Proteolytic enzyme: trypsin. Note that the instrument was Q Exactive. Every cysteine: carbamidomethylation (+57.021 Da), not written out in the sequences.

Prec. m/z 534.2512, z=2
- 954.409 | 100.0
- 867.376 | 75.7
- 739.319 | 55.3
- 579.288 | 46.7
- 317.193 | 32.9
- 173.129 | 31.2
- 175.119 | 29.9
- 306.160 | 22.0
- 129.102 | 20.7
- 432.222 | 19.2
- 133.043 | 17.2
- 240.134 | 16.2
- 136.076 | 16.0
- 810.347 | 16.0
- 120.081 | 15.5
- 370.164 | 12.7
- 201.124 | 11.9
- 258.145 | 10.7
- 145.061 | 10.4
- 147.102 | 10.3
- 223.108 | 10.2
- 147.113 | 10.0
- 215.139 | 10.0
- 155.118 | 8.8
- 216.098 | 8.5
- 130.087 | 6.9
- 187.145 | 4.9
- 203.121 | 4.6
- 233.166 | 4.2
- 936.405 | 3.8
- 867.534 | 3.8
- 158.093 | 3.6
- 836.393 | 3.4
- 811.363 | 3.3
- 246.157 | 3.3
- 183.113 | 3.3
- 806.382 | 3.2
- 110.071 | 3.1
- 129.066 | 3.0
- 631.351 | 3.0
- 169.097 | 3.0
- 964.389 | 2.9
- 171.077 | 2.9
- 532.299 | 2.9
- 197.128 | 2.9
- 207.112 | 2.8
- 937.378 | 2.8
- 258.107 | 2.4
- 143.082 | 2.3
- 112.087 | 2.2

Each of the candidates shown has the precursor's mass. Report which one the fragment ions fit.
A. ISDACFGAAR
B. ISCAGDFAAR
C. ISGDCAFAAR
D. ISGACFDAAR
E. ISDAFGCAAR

Answer: D (ISGACFDAAR). How many b and y ions does each candidate match? 6 for A, 7 for B, 8 for C, 11 for D and 6 for E.

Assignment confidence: 99%
Peaks accounted for: 112.087: R-NH3 immonium, 120.081: F immonium, 129.066: int(GA), 133.043: C(cam) immonium, 143.082: int(AA), 145.061: int(SG), 158.093: y1-NH3, 173.129: a2, 175.119: y1, 183.113: b2-H2O, 201.124: b2, 216.098: int(SGA), 240.134: b3-H2O, 246.157: y2, 258.107: int(DAA), 258.145: b3, 317.193: y3, 370.164: y6²⁺, 432.222: y4, 579.288: y5, 739.319: y6, 867.376: y8, 936.405: y9-H2O, 937.378: y9-NH3, 954.409: y9